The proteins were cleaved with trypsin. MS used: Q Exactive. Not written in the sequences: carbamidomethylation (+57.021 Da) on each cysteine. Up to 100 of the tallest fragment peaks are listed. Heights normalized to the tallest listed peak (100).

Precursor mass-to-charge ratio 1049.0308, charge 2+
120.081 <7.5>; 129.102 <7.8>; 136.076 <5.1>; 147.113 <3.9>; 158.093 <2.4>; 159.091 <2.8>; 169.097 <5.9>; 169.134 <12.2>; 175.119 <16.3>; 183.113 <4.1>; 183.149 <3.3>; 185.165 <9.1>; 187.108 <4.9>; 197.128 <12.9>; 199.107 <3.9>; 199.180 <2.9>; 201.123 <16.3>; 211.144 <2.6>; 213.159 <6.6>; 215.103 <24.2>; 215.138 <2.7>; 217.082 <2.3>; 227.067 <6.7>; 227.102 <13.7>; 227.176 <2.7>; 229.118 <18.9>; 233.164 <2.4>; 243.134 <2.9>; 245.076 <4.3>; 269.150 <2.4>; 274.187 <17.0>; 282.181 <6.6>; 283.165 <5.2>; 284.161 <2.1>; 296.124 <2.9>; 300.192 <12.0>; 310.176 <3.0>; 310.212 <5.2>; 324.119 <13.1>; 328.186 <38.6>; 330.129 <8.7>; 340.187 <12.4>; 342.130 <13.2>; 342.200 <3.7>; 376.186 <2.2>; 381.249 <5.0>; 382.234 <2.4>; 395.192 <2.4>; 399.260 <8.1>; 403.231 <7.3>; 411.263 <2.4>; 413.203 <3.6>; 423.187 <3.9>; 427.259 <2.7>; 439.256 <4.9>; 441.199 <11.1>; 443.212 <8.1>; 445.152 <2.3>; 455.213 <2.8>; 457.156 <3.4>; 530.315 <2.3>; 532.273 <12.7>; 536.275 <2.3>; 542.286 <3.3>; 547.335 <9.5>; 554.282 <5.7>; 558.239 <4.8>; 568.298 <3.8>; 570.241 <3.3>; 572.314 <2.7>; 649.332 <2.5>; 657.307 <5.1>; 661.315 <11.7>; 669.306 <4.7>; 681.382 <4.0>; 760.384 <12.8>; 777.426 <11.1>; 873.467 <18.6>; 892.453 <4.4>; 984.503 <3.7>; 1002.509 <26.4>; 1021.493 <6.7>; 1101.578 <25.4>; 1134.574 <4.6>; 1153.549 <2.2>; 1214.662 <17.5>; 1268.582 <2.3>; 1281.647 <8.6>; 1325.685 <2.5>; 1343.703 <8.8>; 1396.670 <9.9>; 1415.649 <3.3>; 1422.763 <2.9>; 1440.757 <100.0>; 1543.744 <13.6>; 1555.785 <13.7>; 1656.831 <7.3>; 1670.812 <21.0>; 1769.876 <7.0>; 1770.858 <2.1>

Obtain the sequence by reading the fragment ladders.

Precursor record: m/z 1049.0308 | charge 2+ | neutral mass 2096.047 Da.

Reading the y ions from the C-terminus, with water plus a proton (19.018) as the start:
y1 175.119: +156.101 = R
y2 274.187: +99.068 = V
y3 403.231: +129.044 = E
y4 532.273: +129.042 = E
y5 661.315: +129.042 = E
y6 760.384: +99.069 = V
y7 873.467: +113.083 = L/I
y8 1002.509: +129.042 = E
y9 1101.578: +99.069 = V
y10 1214.662: +113.084 = L/I
y11 1343.703: +129.041 = E
y12 1440.757: +97.054 = P
y13 1555.785: +115.028 = D
y14 1670.812: +115.027 = D
y15 1769.876: +99.064 = V
Last y -> MH+ (whole peptide): 327.18 = a gap, not read here

Stepping through the b ions from the N-terminus, beginning from a proton (1.007):
b2 215.103: +214.096 = perhaps D + V (order unknown)
b3 328.186: +113.083 = L/I
b4 427.259: +99.073 = V
b5 542.286: +115.027 = D
b6 657.307: +115.021 = D

Sequence with mass gaps: (214.096 Da)LVDDPELVELVEEEVR. Any L could be I.

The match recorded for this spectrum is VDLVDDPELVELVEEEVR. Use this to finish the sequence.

The gap of 214.096 is VD, calculated 214.095.
Whole peptide: calculated 2096.052 Da, measured 2096.047.

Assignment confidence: firm
Labelled peaks: 158.093 is y1-NH3, 175.119 is y1, 185.165 is int. LV-CO, 187.108 is a2, 199.107 is int. PE-CO, 201.123 is int. DL-CO, 213.159 is int. LV, 215.103 is b2, 215.138 is int. EL-CO, 227.102 is int. PE, 229.118 is int. DL, 243.134 is int. EL, 274.187 is y2, 300.192 is a3, 310.176 is b3-H2O, 324.119 is int. DPE-H2O, 328.186 is b3, 330.129 is int. VDD, 340.187 is int. PEL, 342.130 is int. DPE, 342.200 is int. ELV, 399.260 is a4, 403.231 is y3, 427.259 is b4, 439.256 is int. PELV, 443.212 is int. DLVD, 455.213 is int. DPEL, 457.156 is int. DDPE, 532.273 is y4, 542.286 is b5, 568.298 is int. PELVE, 657.307 is b6, 661.315 is y5, 681.382 is int. PELVEL, 760.384 is y6, 873.467 is y7, 984.503 is y8-H2O, 1002.509 is y8, 1101.578 is y9, 1214.662 is y10, 1325.685 is y11-H2O, 1343.703 is y11, 1440.757 is y12, 1555.785 is y13, 1670.812 is y14, 1769.876 is y15